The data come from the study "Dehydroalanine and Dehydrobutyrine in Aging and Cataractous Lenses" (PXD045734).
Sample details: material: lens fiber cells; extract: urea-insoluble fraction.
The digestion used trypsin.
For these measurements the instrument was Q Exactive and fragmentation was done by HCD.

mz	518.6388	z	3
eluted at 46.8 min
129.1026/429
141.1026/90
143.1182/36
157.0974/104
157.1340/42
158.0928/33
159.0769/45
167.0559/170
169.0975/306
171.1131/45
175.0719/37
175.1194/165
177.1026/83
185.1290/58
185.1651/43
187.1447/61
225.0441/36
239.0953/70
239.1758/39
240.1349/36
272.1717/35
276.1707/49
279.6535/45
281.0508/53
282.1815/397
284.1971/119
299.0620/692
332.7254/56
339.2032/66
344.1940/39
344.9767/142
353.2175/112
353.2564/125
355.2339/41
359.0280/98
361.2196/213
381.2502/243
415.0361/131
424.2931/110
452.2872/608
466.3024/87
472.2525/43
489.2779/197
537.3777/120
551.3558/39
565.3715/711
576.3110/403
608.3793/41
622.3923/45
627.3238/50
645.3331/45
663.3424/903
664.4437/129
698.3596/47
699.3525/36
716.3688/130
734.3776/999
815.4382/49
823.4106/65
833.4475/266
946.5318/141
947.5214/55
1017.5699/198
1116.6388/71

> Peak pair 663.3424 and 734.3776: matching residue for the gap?
gap=71.0352; residue=alanine (A); residue mass=71.0371

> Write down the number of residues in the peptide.
It has 16 residues.

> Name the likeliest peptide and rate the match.
GVPALVALVASSQSVR
Match confidence: confident, 99%

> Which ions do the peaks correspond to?
734.3776 is y7 | 663.3424 is y6 | 565.3715 is internal-PALVAL | 452.2872 is internal-PALVA | 129.1026 is a2 | 576.3110 is y5 | 282.1815 is internal-PAL | 169.0975 is internal-PA | 833.4475 is y8 | 381.2502 is internal-VPAL | 361.2196 is y3 | 1017.5699 is y10 | 489.2779 is y4 | 175.1194 is y1 | 946.5318 is y9 | 716.3688 is y7-H2O | 284.1971 is internal-ALV | 157.0974 is b2 | 141.1026 is internal-PA-CO | 1116.6388 is y11 | 185.1290 is internal-AL | 815.4382 is y8-H2O | 159.0769 is internal-AS | 645.3331 is y6-H2O | 171.1131 is internal-VA | 279.6535 is y5-H2O++ | 472.2525 is y4-NH3 | 157.1340 is internal-AL-CO | 608.3793 is b7 | 355.2339 is internal-ALVA | 344.1940 is y3-NH3 | 175.0719 is internal-SS | 143.1182 is internal-VA-CO | 158.0928 is y1-NH3

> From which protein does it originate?
Splicing regulator ARVCF (ARVCF, O00192), residues 802 to 817.